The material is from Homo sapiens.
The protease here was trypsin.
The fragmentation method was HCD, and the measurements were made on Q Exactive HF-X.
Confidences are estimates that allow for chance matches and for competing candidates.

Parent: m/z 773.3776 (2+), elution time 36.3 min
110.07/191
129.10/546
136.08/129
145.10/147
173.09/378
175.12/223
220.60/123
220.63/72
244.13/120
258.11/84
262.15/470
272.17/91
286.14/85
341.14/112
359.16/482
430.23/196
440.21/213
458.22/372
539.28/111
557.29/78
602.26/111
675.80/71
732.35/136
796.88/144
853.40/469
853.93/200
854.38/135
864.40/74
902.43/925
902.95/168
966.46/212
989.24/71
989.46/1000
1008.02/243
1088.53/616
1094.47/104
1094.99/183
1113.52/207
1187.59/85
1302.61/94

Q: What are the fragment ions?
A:
a2: 145.10
b2: 173.09
y1: 175.12
b3: 244.13
int. AAD: 258.11
y2: 262.15
int. ADV: 286.14
b4-H2O: 341.14
b4: 359.16
a5: 430.23
b5-H2O: 440.21
b5: 458.22
b6-H2O: 539.28
b6: 557.29
y9: 902.43
b11-NH3: 966.46
y10: 989.46
y11: 1088.53
y12: 1187.59

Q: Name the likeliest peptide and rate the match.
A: TAADVVSPGANSVDSR, probability 99%

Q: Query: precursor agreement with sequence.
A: Taking 773.3788 as the calculated m/z, the error equals -1.6 ppm.

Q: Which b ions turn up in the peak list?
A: b2, b3, b4, b5 and b6.